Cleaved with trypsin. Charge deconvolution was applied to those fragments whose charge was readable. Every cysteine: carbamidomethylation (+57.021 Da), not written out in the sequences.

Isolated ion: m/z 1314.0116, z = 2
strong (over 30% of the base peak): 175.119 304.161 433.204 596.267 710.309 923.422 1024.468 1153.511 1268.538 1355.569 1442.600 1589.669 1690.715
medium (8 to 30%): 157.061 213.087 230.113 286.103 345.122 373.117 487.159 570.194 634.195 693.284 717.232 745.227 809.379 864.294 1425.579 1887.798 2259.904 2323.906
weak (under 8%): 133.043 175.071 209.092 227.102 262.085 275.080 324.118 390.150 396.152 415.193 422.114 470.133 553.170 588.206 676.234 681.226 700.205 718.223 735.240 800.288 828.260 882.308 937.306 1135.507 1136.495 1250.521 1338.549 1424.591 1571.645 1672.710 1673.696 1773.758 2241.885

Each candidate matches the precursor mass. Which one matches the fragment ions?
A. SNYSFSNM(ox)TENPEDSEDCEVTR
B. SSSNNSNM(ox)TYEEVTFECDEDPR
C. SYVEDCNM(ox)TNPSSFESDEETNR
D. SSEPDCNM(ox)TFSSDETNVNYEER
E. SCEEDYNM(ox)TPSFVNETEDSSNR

Answer: D (SSEPDCNM(ox)TFSSDETNVNYEER). b and y ions with a match: 1 for A, 2 for B, 1 for C, 16 for D and 1 for E.

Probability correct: 0.99
Interpreted peaks: 710.309 -> y5 | 1442.600 -> y12 | 1355.569 -> y11 | 304.161 -> y2 | 1589.669 -> y13 | 1153.511 -> y9 | 175.119 -> y1 | 1024.468 -> y8 | 596.267 -> y4 | 1690.715 -> y14 | 433.204 -> y3 | 923.422 -> y7 | 1268.538 -> y10 | 809.379 -> y6 | 373.117 -> int. PDC | 487.159 -> int. PDCN | 634.195 -> int. PDCNM(ox) | 213.087 -> int. PD | 693.284 -> y5-NH3 | 286.103 -> b3-H2O | 157.061 -> b2-H2O | 1425.579 -> y12-NH3 | 1887.798 -> y16-CH4SO | 2259.904 -> y19-CH4SO | 735.240 -> int. PDCNM(ox)T | 275.080 -> int. CN | 1773.758 -> y15-CH4SO | 1673.696 -> y14-NH3 | 1424.591 -> y12-H2O | 937.306 -> b8 | 1135.507 -> y9-H2O | 1250.521 -> y10-H2O | 133.043 -> imm. C(cam) | 422.114 -> int. CNM(ox) | 209.092 -> int. EP-H2O | 262.085 -> int. NM(ox) | 1672.710 -> y14-H2O | 1338.549 -> y11-NH3 | 415.193 -> y3-H2O | 175.071 -> b2 | 227.102 -> int. EP